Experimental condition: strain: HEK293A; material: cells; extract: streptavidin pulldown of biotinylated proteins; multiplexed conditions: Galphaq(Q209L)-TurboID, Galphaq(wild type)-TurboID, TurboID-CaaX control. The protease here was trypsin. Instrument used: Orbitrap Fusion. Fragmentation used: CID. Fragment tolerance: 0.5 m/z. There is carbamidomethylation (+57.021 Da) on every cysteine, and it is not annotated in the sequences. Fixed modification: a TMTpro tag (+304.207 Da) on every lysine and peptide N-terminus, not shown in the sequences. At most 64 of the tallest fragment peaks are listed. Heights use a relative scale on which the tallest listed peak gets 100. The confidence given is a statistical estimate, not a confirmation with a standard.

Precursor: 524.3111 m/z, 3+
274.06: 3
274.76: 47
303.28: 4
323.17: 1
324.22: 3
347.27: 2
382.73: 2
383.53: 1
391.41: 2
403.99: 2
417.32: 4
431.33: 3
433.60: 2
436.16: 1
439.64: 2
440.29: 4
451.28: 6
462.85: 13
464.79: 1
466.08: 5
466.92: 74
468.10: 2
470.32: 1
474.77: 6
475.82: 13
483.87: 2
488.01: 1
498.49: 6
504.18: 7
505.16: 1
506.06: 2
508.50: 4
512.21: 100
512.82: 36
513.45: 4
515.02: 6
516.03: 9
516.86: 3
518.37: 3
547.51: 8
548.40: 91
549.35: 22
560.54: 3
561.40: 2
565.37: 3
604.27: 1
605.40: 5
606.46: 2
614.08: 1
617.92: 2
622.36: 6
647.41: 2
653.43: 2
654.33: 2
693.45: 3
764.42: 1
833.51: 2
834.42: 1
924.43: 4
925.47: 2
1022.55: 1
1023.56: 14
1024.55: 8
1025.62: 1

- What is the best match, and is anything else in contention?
  QLFACVPK
How sure: 0.99
Could also be: nothing close

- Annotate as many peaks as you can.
  - y2^2+, 274.76
- y3^2+, 324.22
- b4^2+, 382.73
- y1, 451.28
- b5^2+, 462.85
- b6^2+, 512.21
- y2, 548.40
- y2 M+1, 549.35
- y3, 647.41
- b3, 693.45
- b5, 924.43
- b5 M+1, 925.47
- b6, 1023.56
- b6 M+1, 1024.55

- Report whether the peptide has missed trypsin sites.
  No missed cleavages.

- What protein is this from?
  Ankyrin repeat and KH domain-containing protein 1 (ANKHD1, Q8IWZ3), residues 1961 to 1968.